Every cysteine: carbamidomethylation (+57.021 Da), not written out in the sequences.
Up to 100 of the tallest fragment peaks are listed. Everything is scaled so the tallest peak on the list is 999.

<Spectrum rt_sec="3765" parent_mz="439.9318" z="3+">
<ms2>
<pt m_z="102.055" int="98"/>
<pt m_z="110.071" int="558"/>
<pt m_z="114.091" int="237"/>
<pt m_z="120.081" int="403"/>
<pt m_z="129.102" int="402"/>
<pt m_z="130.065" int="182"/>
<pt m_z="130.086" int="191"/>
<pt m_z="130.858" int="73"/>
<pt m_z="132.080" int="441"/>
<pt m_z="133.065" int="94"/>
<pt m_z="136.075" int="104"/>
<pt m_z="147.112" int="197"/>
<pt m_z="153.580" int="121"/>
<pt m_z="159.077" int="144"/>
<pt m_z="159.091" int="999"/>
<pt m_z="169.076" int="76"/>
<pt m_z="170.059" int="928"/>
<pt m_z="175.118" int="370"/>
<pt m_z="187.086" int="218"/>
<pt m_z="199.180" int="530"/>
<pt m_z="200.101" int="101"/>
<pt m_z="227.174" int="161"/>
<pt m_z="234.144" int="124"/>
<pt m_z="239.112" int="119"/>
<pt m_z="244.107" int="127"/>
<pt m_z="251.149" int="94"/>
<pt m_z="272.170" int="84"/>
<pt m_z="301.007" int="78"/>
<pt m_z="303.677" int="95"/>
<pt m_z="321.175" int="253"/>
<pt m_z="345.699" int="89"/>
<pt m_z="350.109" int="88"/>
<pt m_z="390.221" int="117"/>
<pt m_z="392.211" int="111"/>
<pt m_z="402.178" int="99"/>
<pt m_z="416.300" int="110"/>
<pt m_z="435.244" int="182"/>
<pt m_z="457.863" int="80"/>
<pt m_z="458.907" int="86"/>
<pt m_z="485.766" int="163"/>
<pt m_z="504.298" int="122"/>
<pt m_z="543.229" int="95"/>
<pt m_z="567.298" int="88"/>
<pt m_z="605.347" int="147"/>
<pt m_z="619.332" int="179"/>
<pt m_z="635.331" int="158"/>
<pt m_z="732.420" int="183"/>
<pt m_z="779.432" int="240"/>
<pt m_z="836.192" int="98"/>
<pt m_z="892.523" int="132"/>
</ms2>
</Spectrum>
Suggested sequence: IIQALAEYLKR, probability 99%
Modified residues: none
Precursor error: -6.1 ppm
Protein match: Acyl carrier protein (acpP, A0A0K2GBD2)
Taxon: Nitrospira moscoviensis
Marked peaks:
175.118,y1+
416.300,y3+
779.432,y6+
390.221,y6++
892.523,y7+
227.174,b2+
345.699,y5-H2O++
199.180,a2+
102.055,E immonium
136.075,Y immonium

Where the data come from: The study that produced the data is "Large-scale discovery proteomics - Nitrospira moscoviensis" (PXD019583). The sample analysed here came from Nitrospira moscoviensis. Sample conditions: run type: fraction series; strain: M-1; genome: NZ_CP011801.1; material: cells; medium: NOB mineral salts medium with nitrite; setting: membrane bioreactor, steady state; extract: soluble protein fraction, high pH reversed-phase fractionated; fraction: high pH fraction 8. Proteolysis was carried out with trypsin. Instrument | Q Exactive.